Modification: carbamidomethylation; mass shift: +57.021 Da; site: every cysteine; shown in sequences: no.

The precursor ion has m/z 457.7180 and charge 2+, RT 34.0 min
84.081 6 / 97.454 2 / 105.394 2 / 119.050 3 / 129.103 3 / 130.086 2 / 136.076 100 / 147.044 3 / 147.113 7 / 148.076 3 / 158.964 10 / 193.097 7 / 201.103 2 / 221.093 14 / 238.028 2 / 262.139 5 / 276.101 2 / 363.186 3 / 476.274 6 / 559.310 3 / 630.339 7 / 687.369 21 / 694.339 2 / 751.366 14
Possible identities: {"YGAM[Oxidation]LTDK": 0.99}
Mods: oxidation on M4
Calculated monoisotopic mass: 913.4215 Da
Error: -0.1 ppm
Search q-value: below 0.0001
Protein: TOG domain-containing protein (CHLRE_14g633750v5, A0A2K3CZ10)
Residues: 894-901
Organism: Chlamydomonas reinhardtii
Measured neutral mass: 913.421 Da
Stretches of unproven order: A3-M4
Peak annotations: K-NH3 immonium (84.081) | y1-H2O (129.103) | y1-NH3 (130.086) | Y immonium (136.076) | y1 (147.113) | a2 (193.097) | b2 (221.093) | y2 (262.139) | internal GAM[Oxidation] (276.101) | y3 (363.186) | y4 (476.274) | y5-CH4SO (559.310) | y7-CH4SO (687.369) | y6 (694.339) | y7 (751.366)

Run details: The sample was prepared from Chlamydomonas reinhardtii. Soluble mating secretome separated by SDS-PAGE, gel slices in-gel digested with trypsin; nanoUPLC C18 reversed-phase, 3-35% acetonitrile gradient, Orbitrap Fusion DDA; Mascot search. Recorded for this sample: material: soluble secretome of mating gametes; extract: SDS-PAGE gel slice, tryptic digest. The proteins were cleaved with trypsin. Note that the instrument was Orbitrap Fusion.